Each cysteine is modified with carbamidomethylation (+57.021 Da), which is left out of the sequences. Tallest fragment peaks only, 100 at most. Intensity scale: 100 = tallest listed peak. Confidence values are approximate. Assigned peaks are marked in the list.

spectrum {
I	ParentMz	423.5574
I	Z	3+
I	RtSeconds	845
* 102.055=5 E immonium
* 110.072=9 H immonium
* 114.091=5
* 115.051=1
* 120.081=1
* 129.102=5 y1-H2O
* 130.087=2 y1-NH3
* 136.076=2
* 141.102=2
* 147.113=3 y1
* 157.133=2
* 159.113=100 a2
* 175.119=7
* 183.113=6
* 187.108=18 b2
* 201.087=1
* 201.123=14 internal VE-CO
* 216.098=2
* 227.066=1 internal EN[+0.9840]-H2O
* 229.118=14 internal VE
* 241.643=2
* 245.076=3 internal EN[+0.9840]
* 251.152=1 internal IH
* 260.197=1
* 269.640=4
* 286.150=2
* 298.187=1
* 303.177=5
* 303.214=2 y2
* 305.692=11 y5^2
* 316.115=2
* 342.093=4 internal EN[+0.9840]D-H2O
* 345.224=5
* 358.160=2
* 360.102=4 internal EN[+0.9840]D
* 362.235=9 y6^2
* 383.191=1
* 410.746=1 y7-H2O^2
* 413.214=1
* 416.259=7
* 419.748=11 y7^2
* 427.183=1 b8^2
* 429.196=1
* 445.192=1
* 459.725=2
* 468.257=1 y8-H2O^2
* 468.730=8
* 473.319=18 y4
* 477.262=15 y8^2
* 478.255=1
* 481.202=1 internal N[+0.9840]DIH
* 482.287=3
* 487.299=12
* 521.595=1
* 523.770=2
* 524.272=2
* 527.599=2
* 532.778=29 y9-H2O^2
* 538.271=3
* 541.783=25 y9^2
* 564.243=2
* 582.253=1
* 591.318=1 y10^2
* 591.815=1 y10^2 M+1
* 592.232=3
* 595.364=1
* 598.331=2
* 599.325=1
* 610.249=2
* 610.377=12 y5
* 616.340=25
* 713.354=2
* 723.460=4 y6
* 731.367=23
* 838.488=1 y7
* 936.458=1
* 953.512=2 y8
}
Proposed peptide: SVEN[+0.9840]DIHGLRK 0.99
Chemical formula: C53H89N17O19
Calculated mass: 1267.6521 Da
Precursor mass error: -1.3 ppm
Protein match: Keratin, type I cytoskeletal 18 (KRT18, P05783)
Order not fixed by the main ion series: none

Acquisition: This sample is of Homo sapiens origin. Conditions of this sample: run type: fraction series; strain: Hep3B; material: cells; health: hepatocellular carcinoma; method: Q Exactive, data-dependent LC-MS/MS; fraction: fraction 18. Fragmentation | HCD.